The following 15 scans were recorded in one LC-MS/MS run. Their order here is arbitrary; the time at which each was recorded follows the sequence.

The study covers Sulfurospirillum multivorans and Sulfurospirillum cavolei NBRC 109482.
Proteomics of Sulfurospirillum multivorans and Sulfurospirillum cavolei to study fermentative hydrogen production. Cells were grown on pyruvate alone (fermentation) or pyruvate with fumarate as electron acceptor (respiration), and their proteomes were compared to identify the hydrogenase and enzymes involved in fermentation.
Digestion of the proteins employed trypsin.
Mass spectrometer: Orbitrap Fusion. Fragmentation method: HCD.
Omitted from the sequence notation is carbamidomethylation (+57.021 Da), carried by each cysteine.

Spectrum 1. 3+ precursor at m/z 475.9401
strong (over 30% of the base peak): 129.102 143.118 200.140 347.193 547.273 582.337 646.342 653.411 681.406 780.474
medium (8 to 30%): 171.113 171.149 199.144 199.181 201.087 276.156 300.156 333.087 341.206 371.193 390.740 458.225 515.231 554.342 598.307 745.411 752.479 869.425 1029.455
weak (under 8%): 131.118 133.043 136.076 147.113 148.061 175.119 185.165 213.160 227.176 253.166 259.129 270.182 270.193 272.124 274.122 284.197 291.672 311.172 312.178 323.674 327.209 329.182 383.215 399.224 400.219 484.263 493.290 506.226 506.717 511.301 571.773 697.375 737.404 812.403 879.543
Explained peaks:
148.061 y1 +E
276.156 y2 +K
347.193 y3 +A
547.273 y5 +AE
646.342 y6 +V
323.674 y6 2+
745.411 y7 +V
270.193 b2 +LR
511.301 b5 +PGS
582.337 b6 +A
291.672 b6 2+
681.406 b7 +V
341.206 b7 2+
780.474 b8 +V
390.740 b8 2+
879.543 b9 +V
259.129 y2-NH3
329.182 y3-H2O
458.225 y4-H2O
253.166 b2-NH3
175.119 b3-H2O 2+
493.290 b5-H2O
554.342 a6
653.411 a7
752.479 a8
143.118 AV-CO internal
171.113 AV internal
171.149 VV-CO internal
199.144 VV internal
200.140 AK internal
201.087 AE internal
270.182 AVV internal
272.124 AEA internal
300.156 VAE internal
371.193 VAEA internal
399.224 VVAE internal
400.219 AEAK internal
Potential peptides:
  LRPGSAVVVAEAKE, probability 0.99
Eluted at 33.4 min

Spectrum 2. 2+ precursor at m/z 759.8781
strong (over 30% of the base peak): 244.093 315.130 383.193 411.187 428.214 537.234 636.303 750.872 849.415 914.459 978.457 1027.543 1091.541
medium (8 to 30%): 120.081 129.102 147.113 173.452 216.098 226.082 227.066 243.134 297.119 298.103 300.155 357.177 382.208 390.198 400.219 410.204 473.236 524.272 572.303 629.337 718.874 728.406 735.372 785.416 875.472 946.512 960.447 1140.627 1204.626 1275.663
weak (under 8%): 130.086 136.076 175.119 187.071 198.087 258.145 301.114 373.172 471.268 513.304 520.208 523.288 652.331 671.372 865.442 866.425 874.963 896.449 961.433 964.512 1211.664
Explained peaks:
147.113 y1 +K
390.198 y3 +NE
537.234 y4 +M[+15.9949]
636.303 y5 +V
735.372 y6 +V
849.415 y7 +N
978.457 y8 +E
1091.541 y9 +L
1204.626 y10 +L
1275.663 y11 +A
244.093 b2 +QD
315.130 b3 +A
428.214 b4 +L
129.102 y1-H2O
130.086 y1-NH3
258.145 y2-H2O
373.172 y3-NH3
473.236 y4-CH4SO
520.208 y4-NH3
572.303 y5-CH4SO
671.372 y6-CH4SO
785.416 y7-CH4SO
914.459 y8-CH4SO
960.447 y8-H2O
961.433 y8-NH3
1027.543 y9-CH4SO
1140.627 y10-CH4SO
1211.664 y11-CH4SO
226.082 b2-H2O
227.066 b2-NH3
297.119 b3-H2O
298.103 b3-NH3
410.204 b4-H2O
411.187 b4-NH3
523.288 b5-H2O
524.272 b5-NH3
652.331 b6-H2O
865.442 b8-H2O
866.425 b8-NH3
964.512 b9-H2O
216.098 a2
400.219 a4
750.872 precursor-H2O 2+
187.071 DA internal
243.134 LE internal
300.155 DAL internal
357.177 LEN internal
Potential peptides:
  QDALLENVVM[+15.9949]NEK, probability 0.99
Eluted at 48.9 min

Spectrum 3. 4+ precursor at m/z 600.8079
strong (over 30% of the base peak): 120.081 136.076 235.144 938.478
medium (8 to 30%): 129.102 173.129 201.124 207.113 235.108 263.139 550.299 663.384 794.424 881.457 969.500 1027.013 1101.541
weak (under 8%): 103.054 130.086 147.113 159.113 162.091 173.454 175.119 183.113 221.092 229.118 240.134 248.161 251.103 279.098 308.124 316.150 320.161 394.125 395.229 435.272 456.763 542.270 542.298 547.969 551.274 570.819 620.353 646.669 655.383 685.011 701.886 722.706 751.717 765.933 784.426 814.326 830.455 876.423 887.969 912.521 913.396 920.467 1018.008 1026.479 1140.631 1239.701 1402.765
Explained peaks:
147.113 y1 +K
248.161 y2 +T
395.229 y3 +F
542.298 y4 +F
655.383 y5 +L
784.426 y6 +E
912.521 y7 +K
456.763 y7 2+
1140.631 y9 +LD
570.819 y9 2+
1239.701 y10 +V
620.353 y10 2+
1402.765 y11 +Y
701.886 y11 2+
765.933 y12 2+ +K
830.455 y13 2+ +E
887.969 y14 2+ +D
969.500 y15 2+ +Y
646.669 y15 3+
1027.013 y16 2+ +D
685.011 y16 3+
722.706 y17 3+ +L
751.717 y18 3+ +S
235.108 b2 +FS
129.102 y1-H2O
130.086 y1-NH3
263.139 y4-NH3 2+
1018.008 y16-H2O 2+
207.113 a2
173.129 SL-CO internal
183.113 SL-H2O internal
201.124 SL internal
229.118 LD internal
251.103 DY-CO internal
279.098 DY internal
316.150 SLD internal
394.125 DYD internal
120.081 F immonium
136.076 Y immonium
Potential peptides:
  FSLDYDEKYVLDKELFFTK, probability 0.99
Eluted at 71.2 min

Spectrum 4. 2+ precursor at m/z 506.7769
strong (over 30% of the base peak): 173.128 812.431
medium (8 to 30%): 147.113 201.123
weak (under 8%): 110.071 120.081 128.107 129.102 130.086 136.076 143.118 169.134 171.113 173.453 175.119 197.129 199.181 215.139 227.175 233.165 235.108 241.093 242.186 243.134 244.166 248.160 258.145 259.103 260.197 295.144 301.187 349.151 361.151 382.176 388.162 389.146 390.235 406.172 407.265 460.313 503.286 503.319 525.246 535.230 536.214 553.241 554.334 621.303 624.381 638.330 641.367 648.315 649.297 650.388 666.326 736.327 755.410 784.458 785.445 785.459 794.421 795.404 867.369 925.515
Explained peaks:
147.113 y1 +K
260.197 y2 +L
407.265 y3 +F
554.334 y4 +F
641.367 y5 +S
755.410 y6 +N
812.431 y7 +G
925.515 y8 +L
201.123 b2 +SL
258.145 b3 +G
129.102 y1-H2O
130.086 y1-NH3
242.186 y2-H2O
390.235 y3-NH3
794.421 y7-H2O
795.404 y7-NH3
736.327 b7-NH3
173.128 a2
143.118 LG-CO internal
171.113 LG internal
235.108 SF internal
241.093 GNS-H2O internal
259.103 GNS internal
295.144 FF internal
349.151 NSF internal
382.176 SFF internal
406.172 GNSF internal
120.081 F immonium
Potential peptides:
  SLGNSFFLK, probability 0.99
Eluted at 52.9 min

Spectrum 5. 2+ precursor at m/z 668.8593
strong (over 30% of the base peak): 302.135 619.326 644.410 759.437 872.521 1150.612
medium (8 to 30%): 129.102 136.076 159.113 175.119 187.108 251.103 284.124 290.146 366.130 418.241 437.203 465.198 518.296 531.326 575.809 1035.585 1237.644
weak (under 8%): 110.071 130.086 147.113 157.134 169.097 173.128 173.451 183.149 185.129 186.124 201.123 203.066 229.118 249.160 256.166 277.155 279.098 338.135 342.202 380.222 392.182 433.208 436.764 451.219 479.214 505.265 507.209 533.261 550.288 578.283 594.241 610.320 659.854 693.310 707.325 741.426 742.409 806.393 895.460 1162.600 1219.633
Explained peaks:
175.119 y1 +R
290.146 y2 +D
418.241 y3 +K
531.326 y4 +L
644.410 y5 +L
759.437 y6 +D
380.222 y6 2+
872.521 y7 +I
436.764 y7 2+
1035.585 y8 +Y
518.296 y8 2+
1150.612 y9 +D
575.809 y9 2+
1237.644 y10 +S
619.326 y10 2+
187.108 b2 +VS
302.135 b3 +D
465.198 b4 +Y
578.283 b5 +I
693.310 b6 +D
806.393 b7 +L
1162.600 b10 +LKD
741.426 y6-H2O
742.409 y6-NH3
1219.633 y10-H2O
610.320 y10-H2O 2+
169.097 b2-H2O
284.124 b3-H2O
159.113 a2
437.203 a4
550.288 a5
659.854 precursor-H2O 2+
201.123 ID-CO internal
203.066 SD internal
229.118 ID internal
249.160 YI-CO internal
251.103 DY-CO internal
277.155 YI internal
279.098 DY internal
342.202 IDL internal
366.130 SDY internal
392.182 DYI internal
479.214 SDYI internal
505.265 YIDL internal
507.209 DYID internal
136.076 Y immonium
Potential peptides:
  VSDYIDLLKDR, probability 0.99
Eluted at 51.6 min

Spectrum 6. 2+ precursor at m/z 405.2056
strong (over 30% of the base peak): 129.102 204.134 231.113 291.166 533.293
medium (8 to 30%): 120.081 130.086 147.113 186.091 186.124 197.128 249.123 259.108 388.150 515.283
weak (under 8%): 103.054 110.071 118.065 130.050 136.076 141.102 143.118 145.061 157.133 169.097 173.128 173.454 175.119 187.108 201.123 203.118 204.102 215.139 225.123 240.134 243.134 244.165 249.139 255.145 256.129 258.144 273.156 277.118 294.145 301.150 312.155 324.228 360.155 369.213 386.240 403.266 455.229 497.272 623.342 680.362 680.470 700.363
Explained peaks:
147.113 y1 +K
204.134 y2 +G
291.166 y3 +S
533.293 y5 +EL
680.362 y6 +F
277.118 b2 +EF
129.102 y1-H2O
130.086 y1-NH3
186.124 y2-H2O
187.108 y2-NH3
273.156 y3-H2O
386.240 y4-H2O
515.283 y5-H2O
258.144 y5-H2O 2+
259.108 b2-H2O
388.150 b3-H2O
249.123 a2
145.061 SG internal
173.128 LS-CO internal
201.123 LS internal
215.139 EL-CO internal
225.123 EL-H2O internal
243.134 EL internal
120.081 F immonium
Potential peptides:
  EFELSGK, probability 0.99
Eluted at 28.2 min

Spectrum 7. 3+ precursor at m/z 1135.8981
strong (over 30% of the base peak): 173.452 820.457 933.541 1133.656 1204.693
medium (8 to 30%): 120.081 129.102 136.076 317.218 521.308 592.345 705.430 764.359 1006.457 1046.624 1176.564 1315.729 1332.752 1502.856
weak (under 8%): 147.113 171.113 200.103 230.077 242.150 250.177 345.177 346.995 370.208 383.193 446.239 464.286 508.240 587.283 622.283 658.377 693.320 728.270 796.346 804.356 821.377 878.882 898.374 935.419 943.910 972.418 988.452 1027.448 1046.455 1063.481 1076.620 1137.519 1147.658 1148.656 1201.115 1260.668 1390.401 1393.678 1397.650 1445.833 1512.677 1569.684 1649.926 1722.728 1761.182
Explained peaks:
147.113 y1 +K
317.218 y3 +GL
464.286 y4 +F
521.308 y5 +G
592.345 y6 +A
705.430 y7 +L
820.457 y8 +D
933.541 y9 +I
1046.624 y10 +L
1133.656 y11 +S
1204.693 y12 +A
1332.752 y13 +Q
1445.833 y14 +L
1502.856 y15 +G
1649.926 y16 +F
345.177 b3 +TDK
508.240 b4 +Y
622.283 b5 +N
693.320 b6 +A
764.359 b7 +A
821.377 b8 +G
935.419 b9 +N
1006.457 b10 +A
1063.481 b11 +G
1176.564 b12 +I
878.882 b18 2+
129.102 y1-H2O
1315.729 y13-NH3
804.356 b8-NH3
988.452 b10-H2O
1046.455 b11-NH3
943.910 b19-NH3 2+
972.418 b20-NH3 2+
171.113 GI internal
200.103 QA internal
230.077 DGG internal
242.150 LQ internal
370.208 GLQA internal
446.239 FGLQ internal
120.081 F immonium
136.076 Y immonium
Potential peptides:
  TDKYNAAGNAGIGYDGGMFGLQASLIDLAGFGLK, probability 0.99
Eluted at 119.5 min

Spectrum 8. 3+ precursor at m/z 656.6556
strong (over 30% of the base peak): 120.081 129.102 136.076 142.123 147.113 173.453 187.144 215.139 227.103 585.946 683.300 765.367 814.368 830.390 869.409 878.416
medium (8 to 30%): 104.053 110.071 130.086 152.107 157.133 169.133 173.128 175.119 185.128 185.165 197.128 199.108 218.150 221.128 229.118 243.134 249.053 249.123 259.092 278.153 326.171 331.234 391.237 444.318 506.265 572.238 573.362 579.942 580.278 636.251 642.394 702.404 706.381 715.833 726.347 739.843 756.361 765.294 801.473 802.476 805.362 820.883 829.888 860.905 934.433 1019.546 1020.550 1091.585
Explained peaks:
147.113 y1 +K
218.150 y2 +A
331.234 y3 +L
444.318 y4 +I
573.362 y5 +E
702.404 y6 +E
801.473 y7 +V
1019.546 y9 +SM
249.123 b2 +TF
636.251 b5 +EEE
765.294 b6 +E
129.102 y1-H2O
130.086 y1-NH3
221.128 a2
104.053 M immonium
120.081 F immonium
802.476 y7 iso1
1020.550 y9 iso1
Potential peptides:
  TFEEEEIASMVEEILAK, probability 0.99
Eluted at 102.8 min

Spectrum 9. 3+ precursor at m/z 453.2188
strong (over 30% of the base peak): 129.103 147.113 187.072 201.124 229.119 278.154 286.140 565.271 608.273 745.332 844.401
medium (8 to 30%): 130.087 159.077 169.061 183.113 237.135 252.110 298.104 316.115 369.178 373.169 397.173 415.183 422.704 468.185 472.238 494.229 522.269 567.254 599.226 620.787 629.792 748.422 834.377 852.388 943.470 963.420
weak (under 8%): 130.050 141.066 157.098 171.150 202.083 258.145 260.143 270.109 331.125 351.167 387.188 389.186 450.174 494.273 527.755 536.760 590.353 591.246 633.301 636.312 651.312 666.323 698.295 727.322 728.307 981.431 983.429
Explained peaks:
147.113 y1 +K
278.154 y2 +M
494.229 y4 +SE
608.273 y5 +N
745.332 y6 +H
373.169 y6 2+
844.401 y7 +V
422.704 y7 2+
943.470 y8 +V
472.238 y8 2+
536.760 y9 2+ +E
565.271 y10 2+ +G
629.792 y11 2+ +E
229.119 b2 +VE
286.140 b3 +G
415.183 b4 +E
129.103 y1-H2O
130.087 y1-NH3
260.143 y2-H2O
389.186 y3-H2O
591.246 y5-NH3
727.322 y6-H2O
728.307 y6-NH3
527.755 y9-H2O 2+
620.787 y11-H2O 2+
397.173 b4-H2O
201.124 a2
258.145 a3
387.188 a4
159.077 EG-CO internal
169.061 EG-H2O internal
187.072 EG internal
202.083 NS internal
237.135 VH internal
252.110 HN internal
298.104 EGE-H2O internal
316.115 EGE internal
331.125 NSE internal
468.185 HNSE internal
Potential peptides:
  VEGEVVHNSEMK, probability 0.99
Eluted at 21.3 min

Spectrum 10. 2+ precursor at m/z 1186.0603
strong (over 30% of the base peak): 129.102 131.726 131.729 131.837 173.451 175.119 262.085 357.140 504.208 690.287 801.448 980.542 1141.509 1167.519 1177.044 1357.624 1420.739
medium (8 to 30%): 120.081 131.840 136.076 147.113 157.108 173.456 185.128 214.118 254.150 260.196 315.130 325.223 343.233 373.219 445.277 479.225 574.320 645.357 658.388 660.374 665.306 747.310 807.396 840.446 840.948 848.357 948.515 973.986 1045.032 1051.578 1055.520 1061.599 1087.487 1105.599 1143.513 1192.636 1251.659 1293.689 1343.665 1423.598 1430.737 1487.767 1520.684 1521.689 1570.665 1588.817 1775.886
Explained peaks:
147.113 y1 +K
260.196 y2 +L
574.320 y5 +NEA
645.357 y6 +A
801.448 y8 +GV
948.515 y9 +F
1061.599 y10 +L
1192.636 y11 +M
1293.689 y12 +T
1430.737 y13 +H
1487.767 y14 +G
1588.817 y15 +T
973.986 y19 2+
1055.520 y20 2+ +Y
262.085 b2 +TC
1423.598 b13
1570.665 b14 +F
129.102 y1-H2O
1177.044 precursor-H2O 2+
315.130 ANE internal
120.081 F immonium
136.076 Y immonium
Potential peptides:
  TCYTADATGHTMLFGVANEALK, probability 0.98
Eluted at 62.1 min

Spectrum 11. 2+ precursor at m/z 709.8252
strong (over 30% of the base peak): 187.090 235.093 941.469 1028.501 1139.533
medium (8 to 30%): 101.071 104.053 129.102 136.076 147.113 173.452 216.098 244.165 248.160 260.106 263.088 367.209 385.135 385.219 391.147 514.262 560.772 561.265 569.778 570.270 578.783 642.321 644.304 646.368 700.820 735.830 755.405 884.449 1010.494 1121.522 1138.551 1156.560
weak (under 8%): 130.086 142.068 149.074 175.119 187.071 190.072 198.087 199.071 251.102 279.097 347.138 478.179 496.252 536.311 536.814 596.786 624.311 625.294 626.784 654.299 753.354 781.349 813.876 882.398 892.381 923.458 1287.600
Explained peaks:
147.113 y1 +K
248.160 y2 +T
385.219 y3 +H
514.262 y4 +E
642.321 y5 +Q
755.405 y6 +L
884.449 y7 +E
941.469 y8 +G
1028.501 y9 +S
1156.560 y10 +Q
578.783 y10 2+
1287.600 y11 +M
644.304 y11 2+
263.088 b2 +MM
391.147 b3 +Q
478.179 b4 +S
129.102 y1-H2O
130.086 y1-NH3
367.209 y3-H2O
496.252 y4-H2O
624.311 y5-H2O
625.294 y5-NH3
923.458 y8-H2O
1010.494 y9-H2O
1138.551 y10-H2O
1139.533 y10-NH3
569.778 y10-H2O 2+
570.270 y10-NH3 2+
235.093 a2
700.820 precursor-H2O 2+
187.071 GE internal
198.087 QS-H2O internal
216.098 QS internal
260.106 MQ internal
347.138 MQS internal
101.071 Q immonium
104.053 M immonium
Potential peptides:
  MMQSGELQEHTK, probability 0.99
Eluted at 22.4 min

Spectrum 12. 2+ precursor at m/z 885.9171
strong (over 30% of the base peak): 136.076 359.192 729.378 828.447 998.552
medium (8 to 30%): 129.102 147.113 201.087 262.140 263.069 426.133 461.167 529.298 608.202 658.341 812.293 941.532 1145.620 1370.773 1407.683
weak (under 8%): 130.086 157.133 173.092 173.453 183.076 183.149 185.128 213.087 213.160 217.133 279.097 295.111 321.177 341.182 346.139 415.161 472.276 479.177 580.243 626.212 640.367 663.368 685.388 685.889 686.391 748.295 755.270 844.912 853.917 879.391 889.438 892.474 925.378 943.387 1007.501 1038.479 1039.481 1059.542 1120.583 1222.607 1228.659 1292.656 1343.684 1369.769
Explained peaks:
147.113 y1 +K
262.140 y2 +D
359.192 y3 +P
472.276 y4 +L
529.298 y5 +G
658.341 y6 +E
729.378 y7 +A
828.447 y8 +V
941.532 y9 +L
998.552 y10 +G
1145.620 y11 +F
1292.656 y12 +M[+15.9949]
1407.683 y13 +D
201.087 b2 +EA
479.177 b4 +YD
626.212 b5 +M[+15.9949]
943.387 b8 +FGL
129.102 y1-H2O
130.086 y1-NH3
341.182 y3-H2O
1228.659 y12-CH4SO
1343.684 y13-CH4SO
183.076 b2-H2O
346.139 b3-H2O
461.167 b4-H2O
608.202 b5-H2O
755.270 b6-H2O
812.293 b7-H2O
879.391 b8-CH4SO
925.378 b8-H2O
173.092 a2
853.917 precursor-CH4SO 2+
213.087 PD internal
213.160 LV internal
263.069 DM[+15.9949] internal
279.097 YD internal
295.111 M[+15.9949]F internal
426.133 YDM[+15.9949] internal
136.076 Y immonium
Potential peptides:
  EAYDM[+15.9949]FGLVAEGLPDK, probability 0.99
Eluted at 66.1 min

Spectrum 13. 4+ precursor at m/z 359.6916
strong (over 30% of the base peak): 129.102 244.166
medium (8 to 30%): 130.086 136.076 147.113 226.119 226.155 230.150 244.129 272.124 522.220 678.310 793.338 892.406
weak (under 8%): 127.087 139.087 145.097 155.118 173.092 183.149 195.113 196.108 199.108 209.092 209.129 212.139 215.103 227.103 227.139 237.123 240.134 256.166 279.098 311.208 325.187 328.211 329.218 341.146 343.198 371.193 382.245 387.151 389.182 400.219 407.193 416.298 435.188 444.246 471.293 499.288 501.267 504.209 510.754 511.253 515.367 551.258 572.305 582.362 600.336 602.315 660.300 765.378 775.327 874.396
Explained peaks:
147.113 y1 +K
244.166 y2 +P
602.315 y5 +DKD
765.378 y6 +Y
173.092 b2 +AT
572.305 b6
129.102 y1-H2O
130.086 y1-NH3
226.155 y2-H2O
227.139 y2-NH3
382.245 b4-H2O
145.097 a2
272.124 VDG internal
311.208 TKV-H2O internal
329.218 TKV internal
343.198 KVD internal
371.193 VDGV internal
400.219 KVDG internal
407.193 YDK internal
435.188 DGVY internal
444.246 TKVD internal
522.220 YDKD internal
136.076 Y immonium
Potential peptides:
  ATKVDGVYDKDPK, probability 0.99
Eluted at 20.9 min

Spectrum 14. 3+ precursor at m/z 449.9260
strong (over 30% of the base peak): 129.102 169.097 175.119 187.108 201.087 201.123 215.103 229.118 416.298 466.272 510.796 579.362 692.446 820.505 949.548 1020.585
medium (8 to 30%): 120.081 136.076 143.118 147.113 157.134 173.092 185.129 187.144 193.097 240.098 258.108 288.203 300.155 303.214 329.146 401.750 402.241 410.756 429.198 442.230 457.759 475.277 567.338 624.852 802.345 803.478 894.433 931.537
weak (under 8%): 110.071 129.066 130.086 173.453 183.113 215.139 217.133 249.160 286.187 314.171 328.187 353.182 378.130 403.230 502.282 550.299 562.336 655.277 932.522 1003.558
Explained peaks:
175.119 y1 +R
303.214 y2 +K
416.298 y3 +L
579.362 y4 +Y
692.446 y5 +L
820.505 y6 +Q
410.756 y6 2+
949.548 y7 +E
475.277 y7 2+
1020.585 y8 +A
510.796 y8 2+
567.338 y9 2+ +L
624.852 y10 2+ +D
215.103 b2 +VD
328.187 b3 +L
286.187 y2-NH3
562.336 y4-NH3
803.478 y6-NH3
402.241 y6-NH3 2+
931.537 y7-H2O
932.522 y7-NH3
466.272 y7-H2O 2+
1003.558 y8-NH3
502.282 y8-NH3 2+
187.108 a2
157.134 LA-CO internal
173.092 AE-CO internal
185.129 LA internal
201.087 AE internal
201.123 DL-CO internal
229.118 DL internal
240.098 EQ-H2O internal
258.108 EQ internal
300.155 DLA internal
314.171 LAE internal
329.146 AEQ internal
429.198 DLAE internal
442.230 LAEQ internal
136.076 Y immonium
Potential peptides:
  VDLAEQLYLKR, probability 0.99
Eluted at 47.3 min

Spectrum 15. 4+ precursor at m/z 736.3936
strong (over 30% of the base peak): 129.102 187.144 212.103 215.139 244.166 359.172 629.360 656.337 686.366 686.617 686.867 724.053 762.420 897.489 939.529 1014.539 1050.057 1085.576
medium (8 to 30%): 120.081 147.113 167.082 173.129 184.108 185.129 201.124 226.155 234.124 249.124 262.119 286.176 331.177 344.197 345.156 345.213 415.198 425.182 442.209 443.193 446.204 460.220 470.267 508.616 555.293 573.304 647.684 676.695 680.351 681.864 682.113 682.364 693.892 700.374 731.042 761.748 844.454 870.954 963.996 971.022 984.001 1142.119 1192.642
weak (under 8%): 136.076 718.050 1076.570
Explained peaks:
147.113 y1 +K
244.166 y2 +P
345.213 y3 +T
939.529 y9
470.267 y9 2+
693.892 y13 2+
762.420 y14 2+ +H
508.616 y14 3+
897.489 y17 2+ +GNV
971.022 y18 2+ +F
647.684 y18 3+
1014.539 y19 2+ +S
676.695 y19 3+
1050.057 y20 2+ +A
700.374 y20 3+
1085.576 y21 2+ +A
724.053 y21 3+
1142.119 y22 2+ +I
761.748 y22 3+
1192.642 y23 2+ +T
686.366 y26 4+ +PNF
201.124 b2 +IS
844.454 b8
129.102 y1-H2O
226.155 y2-H2O
1076.570 y21-H2O 2+
173.129 a2
184.108 PN-CO internal
185.129 IA internal
187.144 TI-CO internal
212.103 PN internal
215.139 TI internal
234.124 NF-CO internal
249.124 FT internal
262.119 NF internal
286.176 TIA internal
359.172 PNF internal
446.204 SPNF internal
460.220 PNFT internal
573.304 PNFTI internal
120.081 F immonium
136.076 Y immonium
686.617 y26 4+ iso1
686.867 y26 4+ iso2
Potential peptides:
  ISPNFTIAASFGNVHGVYKPGNVNLTPK, probability 0.99
Eluted at 63.7 min